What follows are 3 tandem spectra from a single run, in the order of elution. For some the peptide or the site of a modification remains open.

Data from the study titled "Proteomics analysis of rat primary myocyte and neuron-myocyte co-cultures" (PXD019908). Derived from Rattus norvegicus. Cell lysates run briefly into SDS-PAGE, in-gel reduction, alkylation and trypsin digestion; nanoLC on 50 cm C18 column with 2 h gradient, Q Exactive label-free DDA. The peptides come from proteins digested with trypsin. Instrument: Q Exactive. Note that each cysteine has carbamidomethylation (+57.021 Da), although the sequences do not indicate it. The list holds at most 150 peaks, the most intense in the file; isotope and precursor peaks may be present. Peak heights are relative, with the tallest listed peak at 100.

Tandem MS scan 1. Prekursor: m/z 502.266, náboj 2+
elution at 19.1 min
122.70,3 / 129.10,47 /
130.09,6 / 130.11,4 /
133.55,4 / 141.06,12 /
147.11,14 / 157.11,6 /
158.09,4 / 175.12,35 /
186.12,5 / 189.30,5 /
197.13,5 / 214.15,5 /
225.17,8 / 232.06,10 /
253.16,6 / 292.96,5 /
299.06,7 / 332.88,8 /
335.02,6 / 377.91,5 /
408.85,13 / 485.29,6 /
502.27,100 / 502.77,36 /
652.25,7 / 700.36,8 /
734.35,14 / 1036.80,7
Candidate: RLSQSQER
Confidence: 0.80
Observed mass: 1002.517 Da
Peak identities:
* 175.12 = y1
* 734.35 = y6
* 485.29 = b4
* 700.36 = b6
* 157.11 = y1-H2O
* 158.09 = y1-NH3
* 253.16 = b2-NH3
* 502.27 = parent++
* 502.77 = parent++ iso1

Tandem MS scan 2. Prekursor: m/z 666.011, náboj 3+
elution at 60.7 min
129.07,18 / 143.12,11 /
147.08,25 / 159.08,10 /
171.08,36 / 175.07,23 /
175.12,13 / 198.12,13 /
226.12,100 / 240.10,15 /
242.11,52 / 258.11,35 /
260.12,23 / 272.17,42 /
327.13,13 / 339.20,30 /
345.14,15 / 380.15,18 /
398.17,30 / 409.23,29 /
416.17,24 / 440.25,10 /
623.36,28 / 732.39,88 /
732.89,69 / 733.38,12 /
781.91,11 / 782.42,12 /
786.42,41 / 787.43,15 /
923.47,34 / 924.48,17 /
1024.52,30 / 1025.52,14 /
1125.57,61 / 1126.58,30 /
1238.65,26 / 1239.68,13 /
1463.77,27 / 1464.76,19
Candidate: unassigned
Observed mass: 1995.011 Da

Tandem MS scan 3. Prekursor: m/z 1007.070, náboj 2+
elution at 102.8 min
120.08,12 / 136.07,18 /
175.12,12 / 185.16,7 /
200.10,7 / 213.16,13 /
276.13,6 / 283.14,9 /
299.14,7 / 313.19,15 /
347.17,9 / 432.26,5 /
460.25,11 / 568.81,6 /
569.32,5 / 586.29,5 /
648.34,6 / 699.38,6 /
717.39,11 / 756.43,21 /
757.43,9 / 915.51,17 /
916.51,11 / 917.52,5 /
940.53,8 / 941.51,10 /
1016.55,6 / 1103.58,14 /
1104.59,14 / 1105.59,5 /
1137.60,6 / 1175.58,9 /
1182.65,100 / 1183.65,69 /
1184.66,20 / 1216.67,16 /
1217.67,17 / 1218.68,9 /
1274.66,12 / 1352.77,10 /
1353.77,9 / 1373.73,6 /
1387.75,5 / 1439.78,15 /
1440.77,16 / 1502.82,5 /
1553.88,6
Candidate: none found
Observed mass: 2012.125 Da